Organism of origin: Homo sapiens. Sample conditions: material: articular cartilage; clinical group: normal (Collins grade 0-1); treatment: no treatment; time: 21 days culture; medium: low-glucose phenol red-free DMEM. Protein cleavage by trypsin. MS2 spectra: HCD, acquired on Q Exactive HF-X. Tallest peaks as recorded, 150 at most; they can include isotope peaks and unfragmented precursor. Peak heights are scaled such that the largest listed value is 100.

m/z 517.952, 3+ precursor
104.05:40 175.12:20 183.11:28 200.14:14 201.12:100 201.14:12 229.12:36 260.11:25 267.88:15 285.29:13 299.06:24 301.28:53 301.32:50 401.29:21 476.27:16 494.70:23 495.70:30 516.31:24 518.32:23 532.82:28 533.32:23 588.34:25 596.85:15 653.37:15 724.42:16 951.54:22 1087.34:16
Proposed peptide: N[Deamidated]LMQLNLAHN[Deamidated]ILR [95%]
Modifications: deamidation on N1 and deamidation on N10; Calculated monoisotopic mass: 1550.8239 Da; Intensity explained: 59%; From protein: Prolargin (PRELP, P51888); Protein positions: 222-234; Organism: Homo sapiens; Neutral mass: 1550.834 Da
Marked peaks: 104.05 immonium M, 175.12 y1, 201.12 a2, 229.12 b2, 260.11 MQ internal, 401.29 y3, 476.27 y8++, 516.31 y4, 532.82 y9++, 533.32 y9++ 13C, 588.34 y10-NH3++, 596.85 y10++, 653.37 y5, 724.42 y6, 951.54 y8